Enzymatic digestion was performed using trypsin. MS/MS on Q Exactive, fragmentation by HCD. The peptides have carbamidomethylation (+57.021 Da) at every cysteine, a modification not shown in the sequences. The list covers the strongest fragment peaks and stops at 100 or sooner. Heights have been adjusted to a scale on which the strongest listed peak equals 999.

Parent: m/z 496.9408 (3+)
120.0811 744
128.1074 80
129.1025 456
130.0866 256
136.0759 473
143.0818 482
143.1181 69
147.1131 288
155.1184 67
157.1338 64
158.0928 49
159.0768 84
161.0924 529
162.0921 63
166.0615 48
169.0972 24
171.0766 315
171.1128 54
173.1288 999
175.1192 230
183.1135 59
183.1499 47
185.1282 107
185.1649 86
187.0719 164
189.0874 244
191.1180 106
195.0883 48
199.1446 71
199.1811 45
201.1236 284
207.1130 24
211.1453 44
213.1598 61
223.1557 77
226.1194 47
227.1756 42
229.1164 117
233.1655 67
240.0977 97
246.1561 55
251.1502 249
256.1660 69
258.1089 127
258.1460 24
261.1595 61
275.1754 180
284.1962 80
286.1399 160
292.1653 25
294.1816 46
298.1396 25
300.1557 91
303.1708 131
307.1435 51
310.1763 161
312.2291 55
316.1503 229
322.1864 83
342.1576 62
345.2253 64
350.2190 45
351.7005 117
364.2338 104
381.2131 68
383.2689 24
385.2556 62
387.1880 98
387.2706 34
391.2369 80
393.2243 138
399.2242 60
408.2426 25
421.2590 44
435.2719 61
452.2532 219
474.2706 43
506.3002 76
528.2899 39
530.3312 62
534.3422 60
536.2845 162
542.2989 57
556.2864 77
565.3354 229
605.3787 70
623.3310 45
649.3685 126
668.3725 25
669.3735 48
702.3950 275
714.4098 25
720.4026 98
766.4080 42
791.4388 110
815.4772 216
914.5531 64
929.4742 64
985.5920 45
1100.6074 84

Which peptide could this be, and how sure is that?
{"STSIDAVIHLAAYK": 0.99}

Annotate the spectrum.
147.1131 -> y1, 310.1763 -> y2, 381.2131 -> y3, 452.2532 -> y4, 565.3354 -> y5, 702.3950 -> y6, 351.7005 -> y6(2+), 815.4772 -> y7, 408.2426 -> y7(2+), 914.5531 -> y8, 985.5920 -> y9, 1100.6074 -> y10, 189.0874 -> b2, 129.1025 -> y1-H2O, 130.0866 -> y1-NH3, 292.1653 -> y2-H2O, 542.2989 -> y10-NH3(2+), 171.0766 -> b2-H2O, 258.1089 -> b3-H2O, 161.0924 -> a2, 256.1660 -> internal-LAA, 284.1962 -> internal-AVI, 286.1399 -> internal-DAV, 298.1396 -> internal-SID-H2O, 300.1557 -> internal-IDA, 316.1503 -> internal-SID, 322.1864 -> internal-HLA, 350.2190 -> internal-VIH, 364.2338 -> internal-IHL, 387.1880 -> internal-SIDA, 393.2243 -> internal-HLAA, 399.2242 -> internal-IDAV, 421.2590 -> internal-AVIH, 435.2719 -> internal-IHLA, 136.0759 -> immonium Y

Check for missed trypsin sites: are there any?
Zero missed sites.

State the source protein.
UDP-glucose 4-epimerase (galE, Q73LV9), residues 73 to 86.

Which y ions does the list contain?
y1, y2, y3, y4, y5, y6, y7, y8, y9 and y10.